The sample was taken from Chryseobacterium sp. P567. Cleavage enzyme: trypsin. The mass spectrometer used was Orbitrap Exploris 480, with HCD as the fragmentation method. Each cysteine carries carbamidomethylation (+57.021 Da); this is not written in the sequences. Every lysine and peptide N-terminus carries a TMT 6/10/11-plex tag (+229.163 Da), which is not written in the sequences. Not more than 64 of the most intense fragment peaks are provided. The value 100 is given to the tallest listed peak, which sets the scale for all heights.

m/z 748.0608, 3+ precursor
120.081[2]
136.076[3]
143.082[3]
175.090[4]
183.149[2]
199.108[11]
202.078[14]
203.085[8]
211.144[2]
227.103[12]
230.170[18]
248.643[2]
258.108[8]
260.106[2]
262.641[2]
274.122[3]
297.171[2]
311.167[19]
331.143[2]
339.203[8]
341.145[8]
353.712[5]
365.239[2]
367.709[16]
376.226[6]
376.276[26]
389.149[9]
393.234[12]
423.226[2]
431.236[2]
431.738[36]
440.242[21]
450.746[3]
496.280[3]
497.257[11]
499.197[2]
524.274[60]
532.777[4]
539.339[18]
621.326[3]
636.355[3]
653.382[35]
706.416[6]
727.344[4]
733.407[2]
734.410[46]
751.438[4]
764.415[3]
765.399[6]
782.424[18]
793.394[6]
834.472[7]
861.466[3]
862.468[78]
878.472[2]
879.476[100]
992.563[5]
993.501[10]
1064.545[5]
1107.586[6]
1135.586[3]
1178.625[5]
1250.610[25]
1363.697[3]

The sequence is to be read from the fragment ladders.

The precursor is at m/z 748.0608, its charge is 3+, and its neutral mass is 2241.161 Da.

y ions, from the C-terminus, starting at water plus a proton (19.018):
y1 376.276: +357.258 = K(+229.16)
y2 539.339: +163.063 = Y
y3 653.382: +114.043 = N
y4 782.424: +129.042 = E
y5 879.476: +97.052 = P
y6 992.563: +113.087 = L/I
y7 1107.586: +115.023 = D
y8 1178.625: +71.039 = A
MH+ exceeds the last y ion by 1063.54, corresponding to a stretch of undetermined residues

With a proton (1.007) as the starting point, the b ladder from the N-terminus reads:
b1 393.234: +392.227 = Y with the terminal +229.16
b2 524.274: +131.040 = M
b3 621.326: +97.052 = P
b4 734.410: +113.084 = L/I
b5 862.468: +128.058 = Q
b6 993.501: +131.033 = M
b7 1064.545: +71.044 = A
b8 1135.586: +71.041 = A
b9 1250.610: +115.024 = D
b10 1363.697: +113.087 = L/I

The assignment is YMPLQMAADLPENYK, and calculation gives its mass as 2241.158 Da. The mass differences alone cannot distinguish L from I.

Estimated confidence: 99%
Fragment annotation: 376.276 = y1, 539.339 = y2, 653.382 = y3, 782.424 = y4, 879.476 = y5, 440.242 = y5 2+, 992.563 = y6, 1107.586 = y7, 1178.625 = y8, 393.234 = b1, 524.274 = b2, 621.326 = b3, 734.410 = b4, 862.468 = b5, 993.501 = b6, 1064.545 = b7, 1135.586 = b8, 1250.610 = b9, 1363.697 = b10, 636.355 = y3-NH3, 764.415 = y4-H2O, 765.399 = y4-NH3, 861.466 = y5-H2O, 431.236 = y5-H2O 2+, 365.239 = a1, 496.280 = a2, 706.416 = a4, 834.472 = a5, 143.082 = internal AA, 175.090 = internal MA-CO, 183.149 = internal PL-CO, 199.108 = internal PE-CO, 203.085 = internal MA, 211.144 = internal PL, 227.103 = internal PE, 258.108 = internal AAD, 260.106 = internal QM, 274.122 = internal MAA, 331.143 = internal QMA, 339.203 = internal PLQ, 341.145 = internal PEN, 389.149 = internal MAAD, 136.076 = imm(Y), 230.170 = whole tag